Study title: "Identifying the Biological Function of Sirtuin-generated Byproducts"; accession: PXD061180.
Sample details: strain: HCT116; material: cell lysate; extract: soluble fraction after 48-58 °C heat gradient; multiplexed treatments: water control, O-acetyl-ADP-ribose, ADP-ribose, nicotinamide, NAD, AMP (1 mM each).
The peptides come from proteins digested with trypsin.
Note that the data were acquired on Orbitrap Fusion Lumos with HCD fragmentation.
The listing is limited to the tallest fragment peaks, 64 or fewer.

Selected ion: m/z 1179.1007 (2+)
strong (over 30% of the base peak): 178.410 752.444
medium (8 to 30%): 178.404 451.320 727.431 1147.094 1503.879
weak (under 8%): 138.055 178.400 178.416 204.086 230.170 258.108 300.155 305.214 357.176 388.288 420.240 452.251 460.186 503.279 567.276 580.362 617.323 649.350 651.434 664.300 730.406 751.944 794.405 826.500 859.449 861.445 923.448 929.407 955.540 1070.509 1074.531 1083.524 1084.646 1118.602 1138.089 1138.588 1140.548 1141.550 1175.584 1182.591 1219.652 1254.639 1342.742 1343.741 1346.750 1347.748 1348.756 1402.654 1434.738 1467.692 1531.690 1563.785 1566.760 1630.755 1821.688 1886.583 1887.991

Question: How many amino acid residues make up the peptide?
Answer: A total of 14 residues.

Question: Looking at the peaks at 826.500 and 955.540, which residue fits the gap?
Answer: Between the peaks lies a gap of 129.040, matching glutamate (E), for which the residue mass is 129.043.

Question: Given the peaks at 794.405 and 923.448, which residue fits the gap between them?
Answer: The interval measures 129.043 and matches glutamate (E), residue mass 129.043.

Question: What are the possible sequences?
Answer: [+304.2071]-M[+15.9949]DNLESQTYEVFEK[+304.2071]
Confidence: very strong

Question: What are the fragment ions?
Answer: 305.21 (tag ion), 451.32 (y1), 452.25 (b1), 503.28 (b2-CH4SO), 567.28 (b2), 580.36 (y2), 617.32 (b3-CH4SO), 727.43 (y3), 730.41 (b4-CH4SO), 794.41 (b4), 826.50 (y4), 859.45 (b5-CH4SO), 923.45 (b5), 955.54 (y5), 1118.60 (y6), 1147.09 (prec-CH4SO^2+), 1175.58 (b8-CH4SO), 1219.65 (y7), 1402.65 (b9), 1434.74 (y9), 1467.69 (b10-CH4SO), 1531.69 (b10), 1563.79 (y10), 1566.76 (b11-CH4SO), 1630.76 (b11)

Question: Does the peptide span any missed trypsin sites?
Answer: It has none.

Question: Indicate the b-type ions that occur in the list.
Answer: b1, b2, b4, b5, b9, b10 and b11.